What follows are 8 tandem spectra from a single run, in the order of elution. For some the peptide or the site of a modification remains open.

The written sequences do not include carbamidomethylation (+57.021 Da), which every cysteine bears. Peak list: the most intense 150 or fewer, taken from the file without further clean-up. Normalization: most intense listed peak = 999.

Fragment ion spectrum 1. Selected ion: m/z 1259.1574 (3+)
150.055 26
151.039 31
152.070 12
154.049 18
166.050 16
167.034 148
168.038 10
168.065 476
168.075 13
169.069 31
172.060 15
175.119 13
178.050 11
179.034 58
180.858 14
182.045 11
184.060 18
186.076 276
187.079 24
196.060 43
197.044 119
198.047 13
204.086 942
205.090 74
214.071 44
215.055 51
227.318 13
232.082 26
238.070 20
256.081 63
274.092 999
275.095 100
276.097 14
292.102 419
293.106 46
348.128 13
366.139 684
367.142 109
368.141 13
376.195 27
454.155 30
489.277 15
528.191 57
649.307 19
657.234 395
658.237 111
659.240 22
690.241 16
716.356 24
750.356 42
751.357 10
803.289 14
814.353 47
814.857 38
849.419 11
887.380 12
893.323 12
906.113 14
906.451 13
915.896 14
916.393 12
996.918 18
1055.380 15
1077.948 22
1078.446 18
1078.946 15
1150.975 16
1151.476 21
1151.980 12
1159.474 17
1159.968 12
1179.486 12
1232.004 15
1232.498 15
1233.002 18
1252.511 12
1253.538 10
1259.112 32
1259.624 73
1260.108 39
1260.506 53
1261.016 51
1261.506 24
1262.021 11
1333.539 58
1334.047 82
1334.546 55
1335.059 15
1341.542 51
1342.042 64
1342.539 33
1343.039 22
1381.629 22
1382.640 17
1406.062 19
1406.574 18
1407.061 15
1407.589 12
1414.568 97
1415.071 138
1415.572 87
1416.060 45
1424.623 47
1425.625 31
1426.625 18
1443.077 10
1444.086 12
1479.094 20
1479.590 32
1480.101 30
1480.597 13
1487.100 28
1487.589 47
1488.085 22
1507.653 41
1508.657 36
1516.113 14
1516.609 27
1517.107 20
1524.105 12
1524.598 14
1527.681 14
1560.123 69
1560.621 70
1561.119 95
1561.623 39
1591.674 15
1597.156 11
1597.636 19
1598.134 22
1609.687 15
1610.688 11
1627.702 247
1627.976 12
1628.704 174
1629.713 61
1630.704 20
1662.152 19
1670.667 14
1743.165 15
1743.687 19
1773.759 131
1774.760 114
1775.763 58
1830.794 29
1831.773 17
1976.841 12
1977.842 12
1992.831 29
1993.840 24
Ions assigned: none made
Top candidate: no confident match

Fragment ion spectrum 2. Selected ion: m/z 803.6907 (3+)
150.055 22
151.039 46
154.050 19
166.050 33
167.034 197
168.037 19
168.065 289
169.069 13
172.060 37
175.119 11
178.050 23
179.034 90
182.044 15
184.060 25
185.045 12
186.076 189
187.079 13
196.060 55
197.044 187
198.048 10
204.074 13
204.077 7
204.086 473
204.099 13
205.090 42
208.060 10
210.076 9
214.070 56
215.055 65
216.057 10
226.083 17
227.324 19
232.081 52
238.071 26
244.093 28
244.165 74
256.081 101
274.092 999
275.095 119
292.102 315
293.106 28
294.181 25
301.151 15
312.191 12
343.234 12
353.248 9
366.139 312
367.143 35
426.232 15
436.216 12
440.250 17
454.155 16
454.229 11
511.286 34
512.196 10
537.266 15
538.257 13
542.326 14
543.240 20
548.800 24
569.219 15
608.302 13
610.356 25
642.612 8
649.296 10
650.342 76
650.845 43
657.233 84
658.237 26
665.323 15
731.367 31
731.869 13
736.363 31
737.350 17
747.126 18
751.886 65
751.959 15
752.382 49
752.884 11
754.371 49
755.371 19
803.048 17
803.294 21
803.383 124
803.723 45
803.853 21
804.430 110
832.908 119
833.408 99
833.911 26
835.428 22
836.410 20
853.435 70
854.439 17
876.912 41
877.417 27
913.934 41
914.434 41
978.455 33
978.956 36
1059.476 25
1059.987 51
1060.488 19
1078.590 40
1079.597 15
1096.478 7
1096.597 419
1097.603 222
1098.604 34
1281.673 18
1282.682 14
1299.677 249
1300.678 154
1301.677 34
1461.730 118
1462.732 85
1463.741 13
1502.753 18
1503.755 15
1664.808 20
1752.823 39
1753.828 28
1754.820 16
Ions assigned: 244.17: y2 +PK, 343.23: y3 +V, 542.33: y5 +QA, 244.09: b2 +EN, 454.23: b4 +PL, 754.37: b7 +TQA, 853.44: b8 +V, 226.08: b2-H2O, 436.22: b4-H2O, 537.27: b5-H2O, 538.26: b5-NH3, 665.32: b6-H2O, 736.36: b7-H2O, 737.35: b7-NH3, 835.43: b8-H2O, 836.41: b8-NH3, 426.23: a4, 168.07: ox HexNAc-2H2O, 186.08: ox HexNAc-H2O, 204.09: ox HexNAc, 274.09: ox NeuAc-H2O, 292.10: ox NeuAc, 366.14: ox HexHexNAc, 548.80: Y0^2+, 650.34: Y1^2+, 657.23: ox HexHexNAcNeuAc, 1096.60: Y0, 1299.68: Y1, 294.18: PLT-H2O internal, 301.15: TQA internal, 312.19: PLT internal, 440.25: PLTQ internal, 511.29: PLTQA internal, 610.36: PLTQAV internal, 169.07: ox HexNAc-2H2O isotope, 187.08: ox HexNAc-H2O isotope, 205.09: ox HexNAc isotope, 275.10: ox NeuAc-H2O isotope, 293.11: ox NeuAc isotope, 367.14: ox HexHexNAc isotope, 650.85: Y1^2+ isotope, 658.24: ox HexHexNAcNeuAc isotope, 755.37: b7 isotope, 854.44: b8 isotope, 1097.60: Y0 isotope, 1098.60: Y0 2nd isotope, 1300.68: Y1 isotope, 1301.68: Y1 2nd isotope
Top candidate: ENPLT(+1312.46)QAVPK
Assignment confidence: 0.90
PTMs: O-linked sugar of composition HexNAc2Hex2NeuAc2 on T5; Cleavages seen: 5 of 9

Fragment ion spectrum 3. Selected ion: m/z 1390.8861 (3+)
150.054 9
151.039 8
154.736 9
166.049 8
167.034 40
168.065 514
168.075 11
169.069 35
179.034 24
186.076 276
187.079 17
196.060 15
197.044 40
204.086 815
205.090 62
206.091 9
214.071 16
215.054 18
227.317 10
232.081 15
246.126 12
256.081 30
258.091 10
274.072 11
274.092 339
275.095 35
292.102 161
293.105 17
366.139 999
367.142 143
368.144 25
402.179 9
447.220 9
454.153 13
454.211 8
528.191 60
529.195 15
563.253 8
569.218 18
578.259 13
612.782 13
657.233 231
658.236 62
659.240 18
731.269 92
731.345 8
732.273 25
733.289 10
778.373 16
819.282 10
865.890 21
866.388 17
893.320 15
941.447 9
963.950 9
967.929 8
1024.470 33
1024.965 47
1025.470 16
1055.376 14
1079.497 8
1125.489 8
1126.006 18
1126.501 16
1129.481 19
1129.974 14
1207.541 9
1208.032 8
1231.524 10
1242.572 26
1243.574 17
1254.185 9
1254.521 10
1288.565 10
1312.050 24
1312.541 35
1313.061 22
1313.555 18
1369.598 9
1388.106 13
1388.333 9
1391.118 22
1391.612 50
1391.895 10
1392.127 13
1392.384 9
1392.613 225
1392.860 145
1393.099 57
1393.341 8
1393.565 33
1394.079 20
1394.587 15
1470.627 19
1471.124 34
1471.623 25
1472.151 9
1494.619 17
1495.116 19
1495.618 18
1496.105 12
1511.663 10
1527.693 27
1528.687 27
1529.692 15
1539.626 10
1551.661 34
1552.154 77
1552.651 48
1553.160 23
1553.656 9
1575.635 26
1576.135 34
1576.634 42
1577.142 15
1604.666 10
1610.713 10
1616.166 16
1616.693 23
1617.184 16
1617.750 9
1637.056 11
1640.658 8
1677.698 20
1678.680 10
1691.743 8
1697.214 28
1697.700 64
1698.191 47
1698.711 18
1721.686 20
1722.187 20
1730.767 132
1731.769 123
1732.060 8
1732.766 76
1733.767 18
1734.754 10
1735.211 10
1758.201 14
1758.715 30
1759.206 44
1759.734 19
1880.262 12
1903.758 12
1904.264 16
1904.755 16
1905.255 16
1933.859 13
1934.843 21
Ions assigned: none made
Top candidate: no confident match

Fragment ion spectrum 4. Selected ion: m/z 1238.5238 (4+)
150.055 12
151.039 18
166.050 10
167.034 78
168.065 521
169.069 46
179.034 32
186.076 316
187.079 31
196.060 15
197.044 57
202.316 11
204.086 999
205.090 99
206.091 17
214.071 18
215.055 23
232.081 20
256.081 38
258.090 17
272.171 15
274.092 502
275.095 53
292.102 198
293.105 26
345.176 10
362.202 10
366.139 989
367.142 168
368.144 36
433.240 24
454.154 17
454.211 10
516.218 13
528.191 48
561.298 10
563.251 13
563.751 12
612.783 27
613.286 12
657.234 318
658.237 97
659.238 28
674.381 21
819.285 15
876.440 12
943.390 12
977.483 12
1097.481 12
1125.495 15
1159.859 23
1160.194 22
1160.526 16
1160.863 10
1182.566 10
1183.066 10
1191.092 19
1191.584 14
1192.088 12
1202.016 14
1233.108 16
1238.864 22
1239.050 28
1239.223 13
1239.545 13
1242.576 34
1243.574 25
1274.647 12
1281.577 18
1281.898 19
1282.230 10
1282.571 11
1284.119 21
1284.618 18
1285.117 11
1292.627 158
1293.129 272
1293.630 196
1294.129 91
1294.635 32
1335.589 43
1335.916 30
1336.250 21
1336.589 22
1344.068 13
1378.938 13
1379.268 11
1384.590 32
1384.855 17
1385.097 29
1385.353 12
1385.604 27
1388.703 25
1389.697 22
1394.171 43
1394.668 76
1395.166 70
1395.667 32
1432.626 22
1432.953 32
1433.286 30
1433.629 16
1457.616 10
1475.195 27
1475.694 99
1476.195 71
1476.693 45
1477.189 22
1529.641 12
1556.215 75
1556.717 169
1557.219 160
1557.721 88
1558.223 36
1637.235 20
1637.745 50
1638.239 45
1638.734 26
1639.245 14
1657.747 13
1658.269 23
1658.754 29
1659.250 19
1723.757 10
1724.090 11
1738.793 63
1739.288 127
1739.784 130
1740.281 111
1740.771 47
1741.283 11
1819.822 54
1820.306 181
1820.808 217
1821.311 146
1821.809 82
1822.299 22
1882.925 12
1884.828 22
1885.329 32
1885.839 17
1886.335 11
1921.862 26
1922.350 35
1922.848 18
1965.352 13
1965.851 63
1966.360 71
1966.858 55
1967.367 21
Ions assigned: 362.20: y3 +QSK, 433.24: y4 +A, 561.30: y5 +Q, 674.38: y6 +L, 876.44: y8 +SD, 977.48: y9 +T, 1274.65: y12 +PSL, 1388.70: y14 +GG, 345.18: y3-NH3, 168.07: ox HexNAc-2H2O, 186.08: ox HexNAc-H2O, 204.09: ox HexNAc, 274.09: ox NeuAc-H2O, 292.10: ox NeuAc, 366.14: ox HexHexNAc, 528.19: ox Hex2HexNAc, 657.23: ox HexHexNAcNeuAc, 1191.09: Y0^2+, 1292.63: Y1^2+, 1394.17: Y2^2+, 1475.20: Y3^2+, 1556.22: Y4^2+, 1637.24: Y5^2+, 169.07: ox HexNAc-2H2O isotope, 187.08: ox HexNAc-H2O isotope, 205.09: ox HexNAc isotope, 206.09: ox HexNAc 2nd isotope, 275.10: ox NeuAc-H2O isotope, 293.11: ox NeuAc isotope, 367.14: ox HexHexNAc isotope, 368.14: ox HexHexNAc 2nd isotope, 658.24: ox HexHexNAcNeuAc isotope, 659.24: ox HexHexNAcNeuAc 2nd isotope, 1191.58: Y0^2+ isotope, 1192.09: Y0^2+ 2nd isotope, 1293.13: Y1^2+ isotope, 1293.63: Y1^2+ 2nd isotope, 1294.13: Y1^2+ 3rd isotope, 1389.70: y14 isotope, 1394.67: Y2^2+ isotope, 1395.17: Y2^2+ 2nd isotope, 1395.67: Y2^2+ 3rd isotope, 1556.72: Y4^2+ isotope, 1557.22: Y4^2+ 2nd isotope, 1557.72: Y4^2+ 3rd isotope, 1637.75: Y5^2+ isotope, 1638.24: Y5^2+ 2nd isotope, 1638.73: Y5^2+ 3rd isotope
Top candidate: NN(+2569.90)ATVHEQVGGPSLTSDLQAQSK
Assignment confidence: 0.90
PTMs: an N-glycan of composition HexNAc5Hex6NeuAc2 on N2; Cleavages seen: 8 of 22

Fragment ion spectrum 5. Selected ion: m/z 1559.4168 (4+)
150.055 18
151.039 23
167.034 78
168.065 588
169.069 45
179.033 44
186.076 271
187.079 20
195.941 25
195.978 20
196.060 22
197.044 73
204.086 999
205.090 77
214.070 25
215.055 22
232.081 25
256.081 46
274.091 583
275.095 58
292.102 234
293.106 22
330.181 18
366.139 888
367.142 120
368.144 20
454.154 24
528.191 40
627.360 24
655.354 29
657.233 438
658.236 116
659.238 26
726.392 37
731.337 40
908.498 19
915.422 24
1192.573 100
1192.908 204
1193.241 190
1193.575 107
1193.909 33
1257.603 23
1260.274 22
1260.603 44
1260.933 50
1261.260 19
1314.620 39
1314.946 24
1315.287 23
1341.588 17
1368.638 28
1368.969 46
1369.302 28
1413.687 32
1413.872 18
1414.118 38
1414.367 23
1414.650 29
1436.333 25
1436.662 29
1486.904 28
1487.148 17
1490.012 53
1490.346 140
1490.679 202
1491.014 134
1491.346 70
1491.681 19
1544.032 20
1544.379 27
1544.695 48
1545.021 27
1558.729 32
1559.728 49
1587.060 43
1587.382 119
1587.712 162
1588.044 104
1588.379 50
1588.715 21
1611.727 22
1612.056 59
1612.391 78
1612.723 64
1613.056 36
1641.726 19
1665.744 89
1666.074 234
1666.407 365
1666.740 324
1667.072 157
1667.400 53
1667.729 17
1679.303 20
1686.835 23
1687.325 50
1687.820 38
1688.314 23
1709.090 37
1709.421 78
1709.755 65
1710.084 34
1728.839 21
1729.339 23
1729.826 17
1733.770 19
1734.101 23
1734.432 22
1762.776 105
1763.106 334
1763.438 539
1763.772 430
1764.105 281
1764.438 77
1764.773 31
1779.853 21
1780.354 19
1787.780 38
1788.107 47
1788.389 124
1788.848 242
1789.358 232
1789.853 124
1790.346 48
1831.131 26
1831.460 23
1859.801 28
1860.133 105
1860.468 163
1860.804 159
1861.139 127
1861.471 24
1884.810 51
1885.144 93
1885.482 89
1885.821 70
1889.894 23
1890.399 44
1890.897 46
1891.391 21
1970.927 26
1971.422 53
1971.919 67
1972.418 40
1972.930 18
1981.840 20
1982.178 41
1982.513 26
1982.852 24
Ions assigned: 731.34: y6, 915.42: y8 +PS, 1257.60: y10 +WR, 1413.69: y12 +GV, 655.35: b6, 726.39: b7 +A, 330.18: b3-H2O, 908.50: b9-H2O, 627.36: a6, 168.07: ox HexNAc-2H2O, 186.08: ox HexNAc-H2O, 204.09: ox HexNAc, 274.09: ox NeuAc-H2O, 292.10: ox NeuAc, 366.14: ox HexHexNAc, 528.19: ox Hex2HexNAc, 657.23: ox HexHexNAcNeuAc, 1192.57: Y1^3+, 1260.27: Y2^3+, 1889.89: Y2^2+, 1970.93: Y3^2+, 169.07: ox HexNAc-2H2O isotope, 187.08: ox HexNAc-H2O isotope, 205.09: ox HexNAc isotope, 275.10: ox NeuAc-H2O isotope, 293.11: ox NeuAc isotope, 367.14: ox HexHexNAc isotope, 368.14: ox HexHexNAc 2nd isotope, 658.24: ox HexHexNAcNeuAc isotope, 659.24: ox HexHexNAcNeuAc 2nd isotope, 1192.91: Y1^3+ isotope, 1193.24: Y1^3+ 2nd isotope, 1193.58: Y1^3+ 3rd isotope, 1260.60: Y2^3+ isotope, 1260.93: Y2^3+ 2nd isotope, 1261.26: Y2^3+ 3rd isotope, 1890.40: Y2^2+ isotope, 1890.90: Y2^2+ 2nd isotope, 1891.39: Y2^2+ 3rd isotope, 1971.42: Y3^2+ isotope, 1971.92: Y3^2+ 2nd isotope, 1972.42: Y3^2+ 3rd isotope
Top candidate: FSLLGHASISCTVEN(+2861.00)ETIGVWRPSPPTCEK with an M+1 precursor
Assignment confidence: 0.90
PTMs: an N-glycan of composition HexNAc5Hex6NeuAc3 on N15; Cleavages seen: 6 of 29

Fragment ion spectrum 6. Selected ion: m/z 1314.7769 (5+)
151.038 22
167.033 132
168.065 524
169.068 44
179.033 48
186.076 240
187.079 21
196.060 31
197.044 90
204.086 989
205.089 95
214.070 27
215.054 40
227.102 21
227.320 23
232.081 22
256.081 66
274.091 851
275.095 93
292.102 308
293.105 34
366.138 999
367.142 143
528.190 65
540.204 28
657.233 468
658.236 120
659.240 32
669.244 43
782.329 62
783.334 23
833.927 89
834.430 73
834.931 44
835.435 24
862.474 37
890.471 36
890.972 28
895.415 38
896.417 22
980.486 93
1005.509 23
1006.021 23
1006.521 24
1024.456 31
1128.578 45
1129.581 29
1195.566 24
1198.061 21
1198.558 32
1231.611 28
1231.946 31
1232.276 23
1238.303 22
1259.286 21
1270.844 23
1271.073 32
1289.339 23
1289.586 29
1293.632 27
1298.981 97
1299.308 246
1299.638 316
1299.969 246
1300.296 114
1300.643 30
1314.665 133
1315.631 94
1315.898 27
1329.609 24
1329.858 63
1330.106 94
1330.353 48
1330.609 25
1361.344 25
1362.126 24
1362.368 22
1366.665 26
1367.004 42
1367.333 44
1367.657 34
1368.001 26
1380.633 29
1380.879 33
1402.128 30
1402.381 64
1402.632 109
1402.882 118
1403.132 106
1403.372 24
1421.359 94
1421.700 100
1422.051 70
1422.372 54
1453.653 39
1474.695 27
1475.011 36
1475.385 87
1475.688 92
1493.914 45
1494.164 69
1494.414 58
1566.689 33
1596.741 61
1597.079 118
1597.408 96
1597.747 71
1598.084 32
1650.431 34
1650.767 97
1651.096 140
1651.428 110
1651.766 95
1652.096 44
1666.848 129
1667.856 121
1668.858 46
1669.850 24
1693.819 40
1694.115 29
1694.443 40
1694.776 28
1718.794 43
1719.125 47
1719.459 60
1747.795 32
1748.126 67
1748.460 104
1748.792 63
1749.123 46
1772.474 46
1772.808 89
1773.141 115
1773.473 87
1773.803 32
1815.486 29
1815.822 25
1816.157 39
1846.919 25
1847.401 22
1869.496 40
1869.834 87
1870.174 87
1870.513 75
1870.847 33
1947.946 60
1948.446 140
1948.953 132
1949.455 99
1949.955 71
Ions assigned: 862.47: y7, 1128.58: y9 +HE, 1666.85: y14, 833.93: y14^2+, 890.47: y15^2+ +I, 1005.51: y17^2+ +TE, 540.20: b5, 669.24: b6 +E, 782.33: b7 +I, 895.42: b8 +L, 1024.46: b9 +E, 1693.82: b30-H2O^2+, 168.07: ox HexNAc-2H2O, 186.08: ox HexNAc-H2O, 204.09: ox HexNAc, 274.09: ox NeuAc-H2O, 292.10: ox NeuAc, 366.14: ox HexHexNAc, 528.19: ox Hex2HexNAc, 657.23: ox HexHexNAcNeuAc, 1298.98: Y1^3+, 1366.67: Y2^3+, 1474.70: Y4^3+, 1947.95: Y1^2+, 227.10: PE internal, 169.07: ox HexNAc-2H2O isotope, 187.08: ox HexNAc-H2O isotope, 205.09: ox HexNAc isotope, 275.10: ox NeuAc-H2O isotope, 293.11: ox NeuAc isotope, 367.14: ox HexHexNAc isotope, 658.24: ox HexHexNAcNeuAc isotope, 659.24: ox HexHexNAcNeuAc 2nd isotope, 783.33: b7 isotope, 834.43: y14^2+ isotope, 834.93: y14^2+ 2nd isotope, 835.44: y14^2+ 3rd isotope, 890.97: y15^2+ isotope, 896.42: b8 isotope, 1129.58: y9 isotope, 1299.31: Y1^3+ isotope, 1299.64: Y1^3+ 2nd isotope, 1299.97: Y1^3+ 3rd isotope, 1367.00: Y2^3+ isotope, 1367.33: Y2^3+ 2nd isotope, 1367.66: Y2^3+ 3rd isotope, 1667.86: y14 isotope, 1668.86: y14 2nd isotope, 1669.85: y14 3rd isotope, 1948.45: Y1^2+ isotope, 1948.95: Y1^2+ 2nd isotope, 1949.46: Y1^2+ 3rd isotope
Top candidate: ADTHDEILEGLNFNLTEIPEAQIHEGFQELLR, glycosylated (about 2878 Da of glycan, composition uncertain)
Assignment confidence: 0.90

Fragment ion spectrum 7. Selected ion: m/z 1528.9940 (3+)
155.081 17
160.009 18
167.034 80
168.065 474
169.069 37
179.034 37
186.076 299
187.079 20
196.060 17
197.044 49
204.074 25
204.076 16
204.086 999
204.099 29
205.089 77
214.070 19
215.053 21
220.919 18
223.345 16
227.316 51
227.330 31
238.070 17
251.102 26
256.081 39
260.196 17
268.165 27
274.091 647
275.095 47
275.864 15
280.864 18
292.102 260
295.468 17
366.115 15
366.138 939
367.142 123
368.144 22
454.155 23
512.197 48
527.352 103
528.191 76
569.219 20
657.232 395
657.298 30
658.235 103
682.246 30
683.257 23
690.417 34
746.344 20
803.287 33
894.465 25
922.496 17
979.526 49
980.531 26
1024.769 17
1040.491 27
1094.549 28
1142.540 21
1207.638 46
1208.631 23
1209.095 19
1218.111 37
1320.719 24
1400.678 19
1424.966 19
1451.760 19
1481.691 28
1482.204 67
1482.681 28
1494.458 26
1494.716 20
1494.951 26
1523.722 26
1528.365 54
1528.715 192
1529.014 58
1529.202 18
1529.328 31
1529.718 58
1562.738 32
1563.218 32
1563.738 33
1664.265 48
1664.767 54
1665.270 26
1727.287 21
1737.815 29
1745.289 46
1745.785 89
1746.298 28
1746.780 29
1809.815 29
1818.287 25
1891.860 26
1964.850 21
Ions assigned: 260.20: y2 +IK, 527.35: y5 +PGI, 690.42: y6 +Y, 922.50: y8 +MT, 979.53: y9 +G, 1094.55: y10 +D, 1207.64: y11 +I, 1320.72: y12 +I, 1451.76: y13 +M, 168.07: ox HexNAc-2H2O, 186.08: ox HexNAc-H2O, 204.09: ox HexNAc, 274.09: ox NeuAc-H2O, 292.10: ox NeuAc, 366.14: ox HexHexNAc, 512.20: ox HexHexNAcFuc, 528.19: ox Hex2HexNAc, 657.23: ox HexHexNAcNeuAc, 1218.11: Y1^2+, 1400.68: Y3^2+, 1481.69: Y4^2+, 1562.74: Y5^2+, 155.08: PG internal, 268.17: PGI internal, 169.07: ox HexNAc-2H2O isotope, 187.08: ox HexNAc-H2O isotope, 205.09: ox HexNAc isotope, 275.10: ox NeuAc-H2O isotope, 367.14: ox HexHexNAc isotope, 368.14: ox HexHexNAc 2nd isotope, 658.24: ox HexHexNAcNeuAc isotope, 980.53: y9 isotope, 1208.63: y11 isotope, 1482.20: Y4^2+ isotope
Top candidate: AFITN(+2350.83)FSMIIDGMTYPGIIK with an M+2 precursor
Assignment confidence: 0.90
PTMs: an N-glycan of composition HexNAc4Hex5Fuc1NeuAc2 on N5; Cleavages seen: 9 of 19

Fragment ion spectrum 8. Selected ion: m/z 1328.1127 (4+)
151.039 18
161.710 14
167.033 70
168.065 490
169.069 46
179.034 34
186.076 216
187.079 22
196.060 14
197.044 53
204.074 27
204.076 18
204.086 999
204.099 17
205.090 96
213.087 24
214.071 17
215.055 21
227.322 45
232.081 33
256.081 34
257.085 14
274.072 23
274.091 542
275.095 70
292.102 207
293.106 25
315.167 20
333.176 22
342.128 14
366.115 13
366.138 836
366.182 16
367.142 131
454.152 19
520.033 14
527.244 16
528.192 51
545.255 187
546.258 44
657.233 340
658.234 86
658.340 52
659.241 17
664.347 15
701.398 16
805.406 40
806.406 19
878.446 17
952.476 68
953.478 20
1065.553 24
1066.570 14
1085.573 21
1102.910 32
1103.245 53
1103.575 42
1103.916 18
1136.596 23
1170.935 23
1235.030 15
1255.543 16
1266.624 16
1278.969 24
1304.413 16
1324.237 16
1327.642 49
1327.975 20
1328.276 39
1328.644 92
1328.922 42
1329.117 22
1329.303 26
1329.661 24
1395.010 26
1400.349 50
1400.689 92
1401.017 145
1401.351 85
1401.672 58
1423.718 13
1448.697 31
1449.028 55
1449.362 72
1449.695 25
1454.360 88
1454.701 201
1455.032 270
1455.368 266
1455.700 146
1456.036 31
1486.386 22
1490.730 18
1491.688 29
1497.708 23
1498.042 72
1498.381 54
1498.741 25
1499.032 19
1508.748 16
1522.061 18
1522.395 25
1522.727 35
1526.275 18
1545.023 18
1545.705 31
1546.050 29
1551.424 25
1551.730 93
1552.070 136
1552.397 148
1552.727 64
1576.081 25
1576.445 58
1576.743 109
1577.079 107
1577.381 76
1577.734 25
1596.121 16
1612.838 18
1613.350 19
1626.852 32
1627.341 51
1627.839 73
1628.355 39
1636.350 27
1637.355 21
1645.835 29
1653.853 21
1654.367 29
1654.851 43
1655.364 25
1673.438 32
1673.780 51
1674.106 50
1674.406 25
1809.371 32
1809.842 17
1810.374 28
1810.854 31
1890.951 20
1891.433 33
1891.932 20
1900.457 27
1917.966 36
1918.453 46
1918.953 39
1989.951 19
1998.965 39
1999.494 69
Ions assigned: none made
Top candidate: unassigned

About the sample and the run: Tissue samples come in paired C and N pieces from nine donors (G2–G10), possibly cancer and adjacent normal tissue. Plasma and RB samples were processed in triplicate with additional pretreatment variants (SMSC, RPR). Sample details: material: plasma. Proteolysis: trypsin. Fragmentation type: HCD.